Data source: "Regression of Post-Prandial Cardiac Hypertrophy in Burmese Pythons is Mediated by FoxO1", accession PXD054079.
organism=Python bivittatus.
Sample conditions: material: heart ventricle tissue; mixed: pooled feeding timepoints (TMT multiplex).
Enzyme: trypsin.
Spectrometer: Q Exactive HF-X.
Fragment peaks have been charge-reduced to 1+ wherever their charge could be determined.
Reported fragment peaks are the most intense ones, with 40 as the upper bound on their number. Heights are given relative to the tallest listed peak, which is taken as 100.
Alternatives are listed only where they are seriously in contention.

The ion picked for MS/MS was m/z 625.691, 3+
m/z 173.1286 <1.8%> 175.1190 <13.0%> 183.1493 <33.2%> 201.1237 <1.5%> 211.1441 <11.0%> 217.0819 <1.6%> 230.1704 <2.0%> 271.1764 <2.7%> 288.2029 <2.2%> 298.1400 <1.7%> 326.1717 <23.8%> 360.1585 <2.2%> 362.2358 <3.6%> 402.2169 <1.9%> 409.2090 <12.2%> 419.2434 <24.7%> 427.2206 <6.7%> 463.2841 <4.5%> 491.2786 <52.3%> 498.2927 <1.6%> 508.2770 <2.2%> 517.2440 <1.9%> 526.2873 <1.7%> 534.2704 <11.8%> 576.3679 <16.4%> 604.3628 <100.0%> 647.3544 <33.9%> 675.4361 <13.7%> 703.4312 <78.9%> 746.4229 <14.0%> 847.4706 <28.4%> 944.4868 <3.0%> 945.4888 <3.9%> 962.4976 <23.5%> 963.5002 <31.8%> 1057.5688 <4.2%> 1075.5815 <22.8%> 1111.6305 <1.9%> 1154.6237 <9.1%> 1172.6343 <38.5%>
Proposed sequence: [TMTpro]-GELVPLDTVLDMLR 0.99
PTMs: a TMTpro tag on the N-terminus; Calculated monoisotopic mass: 1874.0508 Da; Share of listed intensity explained: 91%; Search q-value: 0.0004; Taxon: Python bivittatus; Measured neutral mass: 1874.051 Da; Order not fixed by the main ion series: none
Peaks accounted for:
m/z 173.1286 <1.8%> [internal TV-CO] 175.1190 <13.0%> [y1] 183.1493 <33.2%> [internal PL-CO] 201.1237 <1.5%> [internal TV] 211.1441 <11.0%> [internal PL] 217.0819 <1.6%> [internal DT] 230.1704 <2.0%> [none] 271.1764 <2.7%> [y2-NH3] 288.2029 <2.2%> [y2] 298.1400 <1.7%> [none] 326.1717 <23.8%> [internal PLD] 360.1585 <2.2%> [internal LDM] 362.2358 <3.6%> [b1] 402.2169 <1.9%> [y3-NH3] 409.2090 <12.2%> [none] 419.2434 <24.7%> [y3] 427.2206 <6.7%> [internal PLDT] 463.2841 <4.5%> [a2] 491.2786 <52.3%> [b2] 498.2927 <1.6%> [none] 508.2770 <2.2%> [none] 517.2440 <1.9%> [y4-NH3] 526.2873 <1.7%> [internal PLDTV] 534.2704 <11.8%> [y4] 576.3679 <16.4%> [a3] 604.3628 <100.0%> [b3] 647.3544 <33.9%> [y5] 675.4361 <13.7%> [a4] 703.4312 <78.9%> [b4] 746.4229 <14.0%> [y6] 847.4706 <28.4%> [y7] 944.4868 <3.0%> [y8-H2O] 945.4888 <3.9%> [none] 962.4976 <23.5%> [y8] 963.5002 <31.8%> [none] 1057.5688 <4.2%> [y9-H2O] 1075.5815 <22.8%> [y9] 1111.6305 <1.9%> [b8-H2O] 1154.6237 <9.1%> [y10-H2O] 1172.6343 <38.5%> [y10]